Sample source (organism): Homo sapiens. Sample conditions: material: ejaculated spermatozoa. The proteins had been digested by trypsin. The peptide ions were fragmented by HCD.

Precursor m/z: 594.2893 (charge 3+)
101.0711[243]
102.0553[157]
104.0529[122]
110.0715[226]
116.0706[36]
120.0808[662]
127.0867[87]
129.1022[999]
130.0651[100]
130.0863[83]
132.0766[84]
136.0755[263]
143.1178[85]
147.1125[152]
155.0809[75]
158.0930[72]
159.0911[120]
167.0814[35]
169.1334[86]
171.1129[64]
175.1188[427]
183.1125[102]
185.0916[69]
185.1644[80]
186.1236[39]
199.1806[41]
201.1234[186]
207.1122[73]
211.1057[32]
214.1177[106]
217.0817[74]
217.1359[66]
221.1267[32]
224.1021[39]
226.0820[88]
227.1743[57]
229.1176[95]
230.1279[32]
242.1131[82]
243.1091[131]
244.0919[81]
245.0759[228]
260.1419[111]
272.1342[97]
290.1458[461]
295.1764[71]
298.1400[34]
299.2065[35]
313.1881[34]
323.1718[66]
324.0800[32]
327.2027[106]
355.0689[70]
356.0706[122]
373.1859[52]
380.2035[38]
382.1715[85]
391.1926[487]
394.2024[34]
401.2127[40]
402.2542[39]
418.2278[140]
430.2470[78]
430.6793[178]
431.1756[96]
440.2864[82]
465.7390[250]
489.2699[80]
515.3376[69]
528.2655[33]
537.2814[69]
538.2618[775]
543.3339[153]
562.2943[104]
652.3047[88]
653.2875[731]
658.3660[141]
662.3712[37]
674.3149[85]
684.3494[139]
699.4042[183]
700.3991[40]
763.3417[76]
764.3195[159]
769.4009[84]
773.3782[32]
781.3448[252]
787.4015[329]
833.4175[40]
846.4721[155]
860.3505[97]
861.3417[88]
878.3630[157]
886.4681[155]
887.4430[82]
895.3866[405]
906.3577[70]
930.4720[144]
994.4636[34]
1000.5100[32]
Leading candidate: MKGLIDEVNQDFTN(deam)R (prob. 98%)
Chemical formula: C75H121N21O27S; Monoisotopic mass: 1779.8461 Da; Error: -0.0 ppm; Explained intensity: 57%; Source protein: Fibrinogen alpha chain (FGA, P02671)
Fragment ions:
- 175.1188: y1
- 290.1458: y2
- 391.1926: y3
- 538.2618: y4
- 653.2875: y5
- 781.3448: y6
- 895.3866: y7
- 994.4636: y8
- 260.1419: b2
- 430.2470: b4
- 543.3339: b5
- 658.3660: b6
- 787.4015: b7
- 394.2024: b7++
- 886.4681: b8
- 1000.5100: b9
- 158.0930: y1-NH3
- 272.1342: y2-H2O
- 373.1859: y3-H2O
- 763.3417: y6-H2O
- 764.3195: y6-NH3
- 382.1715: y6-H2O++
- 878.3630: y7-NH3
- 207.1122: b4-NH3++
- 402.2542: a4
- 515.3376: a5
- 143.1178: int(GL-CO)
- 171.1129: int(GL)
- 186.1236: int(KG)
- 199.1806: int(LI-CO)
- 201.1234: int(ID-CO)
- 214.1177: int(VN)
- 217.0817: int(TN(deam))
- 227.1743: int(LI)
- 229.1176: int(ID)
- 243.1091: int(NQ)
- 244.0919: int(QD)
- 245.0759: int(DE)
- 299.2065: int(KGL)
- 101.0711: imm. Q
- 102.0553: imm. E
- 104.0529: imm. M
- 120.0808: imm. F